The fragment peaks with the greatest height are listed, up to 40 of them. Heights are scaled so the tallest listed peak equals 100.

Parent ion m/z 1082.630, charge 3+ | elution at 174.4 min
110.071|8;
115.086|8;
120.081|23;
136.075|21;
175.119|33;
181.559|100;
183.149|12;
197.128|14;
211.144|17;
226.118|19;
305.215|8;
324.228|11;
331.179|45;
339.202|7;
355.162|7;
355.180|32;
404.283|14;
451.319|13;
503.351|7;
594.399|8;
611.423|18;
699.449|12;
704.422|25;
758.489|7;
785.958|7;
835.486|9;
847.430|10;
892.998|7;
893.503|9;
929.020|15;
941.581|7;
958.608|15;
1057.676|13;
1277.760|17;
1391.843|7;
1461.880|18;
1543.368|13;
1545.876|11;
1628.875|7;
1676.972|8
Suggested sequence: [TMTpro]-VVGRPQPQLQYVDALGYVSLFPLLLR
Certainty: very high, 99%
Could also be: none in contention
Molecular formula: C147[13C]7H246N36[15N]2O38; Theoretical neutral mass: 3244.8661 Da; Intensity explained: 54%; Bonds covered: 13 of 25; Residues the ladder does not order: G3-Q6, P7-Q10, A14-L15, G16-Y17, S19-L20, P22-L25
Fragment annotation: {"y1": 175.119, "y5": 611.423, "y6": 758.489, "y8": 958.608, "y9": 1057.676, "y11": 1277.760, "y13": 1461.880, "b1": 404.283, "b2": 503.351, "b6": 941.581, "b10(2+)": 704.422, "b11(2+)": 785.958, "b12(2+)": 835.486, "b13(2+)": 892.998, "y5-NH3": 594.399, "b4-NH3": 699.449, "internal PL-CO": 183.149, "internal PL": 211.144, "internal PQ": 226.118, "internal PLL": 324.228, "internal PQL": 339.202, "immonium F": 120.081, "immonium Y": 136.075, "tag ion": 305.215, "b13(2+) isotope": 893.503}

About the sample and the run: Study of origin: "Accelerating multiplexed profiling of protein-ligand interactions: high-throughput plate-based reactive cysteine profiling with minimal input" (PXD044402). The origin of the sample is Homo sapiens. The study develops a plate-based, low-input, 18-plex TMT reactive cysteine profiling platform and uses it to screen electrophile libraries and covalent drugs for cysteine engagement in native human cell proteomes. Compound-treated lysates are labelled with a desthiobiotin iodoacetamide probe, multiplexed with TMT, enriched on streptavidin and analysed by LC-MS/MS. Digestion of the proteins employed trypsin. Recorded with HCD fragmentation (instrument: Orbitrap Eclipse).